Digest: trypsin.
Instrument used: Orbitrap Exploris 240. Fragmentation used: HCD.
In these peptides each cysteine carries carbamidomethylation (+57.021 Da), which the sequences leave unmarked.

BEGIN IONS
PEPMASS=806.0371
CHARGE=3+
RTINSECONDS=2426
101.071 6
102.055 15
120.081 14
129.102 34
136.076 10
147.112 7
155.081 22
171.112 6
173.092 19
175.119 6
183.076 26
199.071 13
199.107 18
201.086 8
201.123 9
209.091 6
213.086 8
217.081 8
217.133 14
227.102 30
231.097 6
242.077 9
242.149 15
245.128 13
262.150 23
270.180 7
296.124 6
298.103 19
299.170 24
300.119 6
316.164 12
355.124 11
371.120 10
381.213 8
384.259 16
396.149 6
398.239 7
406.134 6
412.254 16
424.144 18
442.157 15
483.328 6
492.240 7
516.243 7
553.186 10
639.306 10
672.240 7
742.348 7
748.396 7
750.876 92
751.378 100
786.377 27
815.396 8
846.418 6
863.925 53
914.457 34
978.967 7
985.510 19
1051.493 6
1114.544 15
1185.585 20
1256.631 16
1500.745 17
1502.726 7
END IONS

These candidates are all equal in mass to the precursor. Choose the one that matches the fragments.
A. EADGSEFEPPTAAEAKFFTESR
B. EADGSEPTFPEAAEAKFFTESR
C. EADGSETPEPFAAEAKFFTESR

Answer: C
Matched b and y ions by option: 12 for A, 13 for B and 15 for C.

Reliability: high, 99%
Peak annotations:
- 102.055: a1
- 120.081: Imm-F
- 171.112: internal TP-28
- 173.092: a2
- 175.119: y1
- 183.076: b2-18
- 199.071: internal SE-18
- 199.107: internal TP
- 201.086: b2
- 209.091: internal PE-18
- 213.086: internal ET-18
- 217.081: internal SE
- 217.133: internal PF-28
- 227.102: internal PE
- 231.097: internal ET
- 245.128: internal PF
- 262.150: y2
- 298.103: b3-18
- 316.164: internal PFA
- 355.124: b4-18
- 442.157: b5-18
- 492.240: y4
- 516.243: internal PFAAE
- 639.306: y5
- 672.240: b7-18
- 750.876: y13^2
- 751.378: y13^2 iso1
- 786.377: y6
- 815.396: y14^2
- 863.925: y15^2
- 978.967: y17^2
- 985.510: y8
- 1114.544: y9
- 1185.585: y10
- 1256.631: y11
- 1500.745: y13